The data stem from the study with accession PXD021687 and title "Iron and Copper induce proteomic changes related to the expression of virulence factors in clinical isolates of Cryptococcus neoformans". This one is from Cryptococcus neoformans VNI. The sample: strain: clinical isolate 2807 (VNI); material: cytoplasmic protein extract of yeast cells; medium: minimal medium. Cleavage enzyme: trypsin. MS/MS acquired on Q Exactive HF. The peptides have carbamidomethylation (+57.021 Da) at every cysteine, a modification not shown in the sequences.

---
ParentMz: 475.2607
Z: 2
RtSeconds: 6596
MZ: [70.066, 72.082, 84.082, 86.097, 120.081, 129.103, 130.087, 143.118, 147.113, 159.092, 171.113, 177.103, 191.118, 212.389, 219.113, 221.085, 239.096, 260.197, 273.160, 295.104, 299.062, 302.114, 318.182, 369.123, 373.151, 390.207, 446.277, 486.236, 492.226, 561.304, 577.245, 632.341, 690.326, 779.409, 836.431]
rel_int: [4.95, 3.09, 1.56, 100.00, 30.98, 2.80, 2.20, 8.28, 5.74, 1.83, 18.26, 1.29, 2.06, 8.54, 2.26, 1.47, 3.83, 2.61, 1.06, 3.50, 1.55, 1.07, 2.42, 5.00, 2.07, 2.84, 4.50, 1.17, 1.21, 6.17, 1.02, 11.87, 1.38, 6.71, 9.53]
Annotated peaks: 86.097 = immonium L/I | 120.081 = immonium F | 171.113 = b2 | 632.341 = y5 | 836.431 = y7 | 143.118 = a2 | 779.409 = y6 | 561.304 = y4 | 147.113 = y1 | 446.277 = y3 | 390.207 = y6^2 | 129.103 = y1-H2O | 260.197 = y2 | 318.182 = b3 | 219.113 = internal FA | 130.087 = y1-NH3 | 373.151 = internal ADW | 191.118 = internal FA-CO | 159.092 = immonium W | 84.082 = immonium K-NH3 | 690.326 = b6 | 486.236 = b5-H2O | 302.114 = internal DW
Suggested sequence: LGFADWLK (99%)
Formula: C47H68N10O11
Mass error: -0.1 ppm
Matched intensity: 86%
Organism: Cryptococcus neoformans
Measured neutral mass: 948.507 Da